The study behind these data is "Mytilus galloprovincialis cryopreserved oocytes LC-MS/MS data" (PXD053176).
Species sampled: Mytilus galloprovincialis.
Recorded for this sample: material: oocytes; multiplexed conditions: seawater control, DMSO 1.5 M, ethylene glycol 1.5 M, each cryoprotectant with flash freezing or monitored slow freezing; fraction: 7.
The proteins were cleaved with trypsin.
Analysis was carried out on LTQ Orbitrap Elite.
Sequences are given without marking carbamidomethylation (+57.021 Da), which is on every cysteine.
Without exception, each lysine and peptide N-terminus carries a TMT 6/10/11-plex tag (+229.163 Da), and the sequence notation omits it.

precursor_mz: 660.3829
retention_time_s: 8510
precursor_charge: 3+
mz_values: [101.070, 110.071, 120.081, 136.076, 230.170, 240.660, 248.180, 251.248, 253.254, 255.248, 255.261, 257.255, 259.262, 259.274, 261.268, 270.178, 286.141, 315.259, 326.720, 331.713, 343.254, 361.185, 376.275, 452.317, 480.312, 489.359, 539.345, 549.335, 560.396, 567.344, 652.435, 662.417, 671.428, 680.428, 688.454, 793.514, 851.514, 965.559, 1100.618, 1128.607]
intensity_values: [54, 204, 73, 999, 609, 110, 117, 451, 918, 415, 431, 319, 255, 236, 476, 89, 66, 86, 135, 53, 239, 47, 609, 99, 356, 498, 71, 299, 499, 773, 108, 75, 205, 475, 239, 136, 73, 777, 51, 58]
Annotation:
101.070: imm. Q
110.071: imm. H
136.076: imm. Y
230.170: intact tag
240.660: b2++
286.141: internal LGD
315.259: a1
331.713: b4-H2O++
343.254: b1
376.275: y1
452.317: a2
480.312: b2
489.359: y2
539.345: a3
549.335: b3-H2O
560.396: y3
567.344: b3
652.435: a4
662.417: b4-H2O
671.428: y4-NH3
680.428: b4
688.454: y4
793.514: b5
851.514: y5
965.559: b7
Best candidate: LHSLLGDYYQALK
Assignment confidence: confident, 99%
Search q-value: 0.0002 | Order taken from the database: G6-D7